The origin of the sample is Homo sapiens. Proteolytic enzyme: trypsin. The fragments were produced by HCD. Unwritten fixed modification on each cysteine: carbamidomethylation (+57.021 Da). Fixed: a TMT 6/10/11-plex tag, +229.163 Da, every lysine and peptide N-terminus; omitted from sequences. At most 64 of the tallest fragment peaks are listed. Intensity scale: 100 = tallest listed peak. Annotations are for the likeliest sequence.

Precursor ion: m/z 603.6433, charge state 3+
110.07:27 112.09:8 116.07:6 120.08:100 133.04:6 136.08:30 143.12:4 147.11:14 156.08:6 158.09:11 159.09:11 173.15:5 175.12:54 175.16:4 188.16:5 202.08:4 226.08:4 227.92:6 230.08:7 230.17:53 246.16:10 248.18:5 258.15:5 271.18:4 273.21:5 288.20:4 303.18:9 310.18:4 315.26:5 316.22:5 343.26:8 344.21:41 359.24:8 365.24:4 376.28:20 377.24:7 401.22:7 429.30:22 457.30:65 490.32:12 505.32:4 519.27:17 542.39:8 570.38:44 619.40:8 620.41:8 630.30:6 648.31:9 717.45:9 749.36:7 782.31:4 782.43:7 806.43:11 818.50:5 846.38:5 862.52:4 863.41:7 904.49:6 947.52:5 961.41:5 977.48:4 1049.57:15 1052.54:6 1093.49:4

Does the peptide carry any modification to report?
None.

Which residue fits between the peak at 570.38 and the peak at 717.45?
The separation is 147.07, consistent with phenylalanine (F) at residue mass 147.07.

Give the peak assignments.
112.09: imm. R-NH3
120.08: imm. F
133.04: imm. C(cam)
158.09: y1-NH3
175.12: y1
202.08: internal ND-CO
230.08: internal ND
230.17: cleaved tag
246.16: y2
316.22: a1
344.21: b1
359.24: y3
429.30: a2
457.30: b2
519.27: y4
542.39: a3
570.38: b3
630.30: y5-H2O
648.31: y5
717.45: b4
749.36: y6
846.38: y7-NH3
863.41: y7
961.41: y8-NH3

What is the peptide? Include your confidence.
NLLFNDNTECLAR
ID confidence: 0.99

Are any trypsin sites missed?
Count: 0.